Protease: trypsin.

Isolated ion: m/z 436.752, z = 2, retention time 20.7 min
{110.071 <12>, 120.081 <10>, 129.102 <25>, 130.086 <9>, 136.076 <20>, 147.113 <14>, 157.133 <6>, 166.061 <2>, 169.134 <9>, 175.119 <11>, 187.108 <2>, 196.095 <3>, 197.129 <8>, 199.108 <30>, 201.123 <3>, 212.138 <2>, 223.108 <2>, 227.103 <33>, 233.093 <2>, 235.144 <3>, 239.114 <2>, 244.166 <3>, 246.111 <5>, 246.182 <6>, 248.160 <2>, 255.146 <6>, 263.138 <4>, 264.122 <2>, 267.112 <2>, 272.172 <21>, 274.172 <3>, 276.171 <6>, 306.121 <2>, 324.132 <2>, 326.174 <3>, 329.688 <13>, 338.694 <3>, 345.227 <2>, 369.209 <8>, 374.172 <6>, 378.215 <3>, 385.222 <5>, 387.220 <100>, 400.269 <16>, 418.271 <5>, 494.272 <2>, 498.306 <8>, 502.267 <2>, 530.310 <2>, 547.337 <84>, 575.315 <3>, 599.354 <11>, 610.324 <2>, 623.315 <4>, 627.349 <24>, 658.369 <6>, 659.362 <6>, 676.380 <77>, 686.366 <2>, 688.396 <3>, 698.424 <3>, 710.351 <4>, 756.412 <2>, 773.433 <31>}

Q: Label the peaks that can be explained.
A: y(1) +R at 175.119, y(2) +P at 272.172, y(3) +K at 400.269, y(4) +F at 547.337, y(4)++ at 274.172, y(5) +E at 676.380, y(5)++ at 338.694, y(6) +P at 773.433, y(6)++ at 387.220, b(2) +VP at 197.129, b(3) +E at 326.174, y(2)-NH3 at 255.146, y(4)-NH3 at 530.310, y(5)-H2O at 658.369, y(5)-H2O++ at 329.688, y(6)-NH3 at 756.412, y(6)-H2O++ at 378.215, a(2) at 169.134, internal-PE-CO at 199.108, internal-PE at 227.103, internal-FK at 276.171, internal-PEF at 374.172, internal-PEFK at 502.267, immonium F at 120.081

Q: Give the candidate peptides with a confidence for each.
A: VPEFKPR
P(correct): 0.99

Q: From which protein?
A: E1 ubiquitin-activating enzyme (Uba1, Q8T0L3), residues 931 to 937.

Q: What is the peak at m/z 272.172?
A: m/z 272.172 is assigned as y(2), that is, the last 2 residues (PR), charge 1+.

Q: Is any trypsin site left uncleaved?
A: There are none.

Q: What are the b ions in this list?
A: b2 and b3.